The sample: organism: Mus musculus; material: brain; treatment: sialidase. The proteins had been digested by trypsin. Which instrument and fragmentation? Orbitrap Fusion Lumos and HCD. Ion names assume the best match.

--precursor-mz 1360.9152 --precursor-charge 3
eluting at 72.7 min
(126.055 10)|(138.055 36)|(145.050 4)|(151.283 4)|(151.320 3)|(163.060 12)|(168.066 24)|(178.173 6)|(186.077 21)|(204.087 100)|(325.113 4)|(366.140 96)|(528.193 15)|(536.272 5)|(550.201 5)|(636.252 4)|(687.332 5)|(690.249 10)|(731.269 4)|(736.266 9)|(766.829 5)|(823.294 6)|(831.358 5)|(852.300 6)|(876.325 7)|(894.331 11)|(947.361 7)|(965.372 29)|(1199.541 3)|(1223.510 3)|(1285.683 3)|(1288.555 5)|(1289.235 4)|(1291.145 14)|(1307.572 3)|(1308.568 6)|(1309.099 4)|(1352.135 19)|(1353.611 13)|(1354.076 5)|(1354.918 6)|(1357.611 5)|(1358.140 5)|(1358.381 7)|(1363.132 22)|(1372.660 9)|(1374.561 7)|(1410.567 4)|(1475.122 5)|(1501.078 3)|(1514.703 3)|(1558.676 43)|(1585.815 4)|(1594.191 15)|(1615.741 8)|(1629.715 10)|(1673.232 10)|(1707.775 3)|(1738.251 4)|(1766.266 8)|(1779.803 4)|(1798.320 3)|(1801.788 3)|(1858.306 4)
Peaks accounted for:
y4	536.272
b5	550.201
b7	736.266
y13++	766.829
b8	823.294
y14++	831.358
b9-H2O	876.325
b9	894.331
b10-H2O	947.361
b10	965.372
prec-H2O+++	1354.918
y11	1374.561
y27++	1558.676
y28++	1594.191
y29++	1629.715
y30++	1673.232
y32++	1766.266
y33++	1801.788
Peptide matches:
1. SMMEAGESAAPASILEDDNEEEIESADQEEEAHPEYK, 0.90
Formula: C167H254N42O73S2 | Mass error: +8.4 ppm | Backbone bonds with an ion: 10 of 36 | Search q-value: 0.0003 | From protein: 1-phosphatidylinositol 4,5-bisphosphate phosphodiesterase (Plcb4, Q91UZ1) | Order not shown by the fragments: S1-E4, G6-E7, P11-I23, S25-A26, D27-H33, P34-K37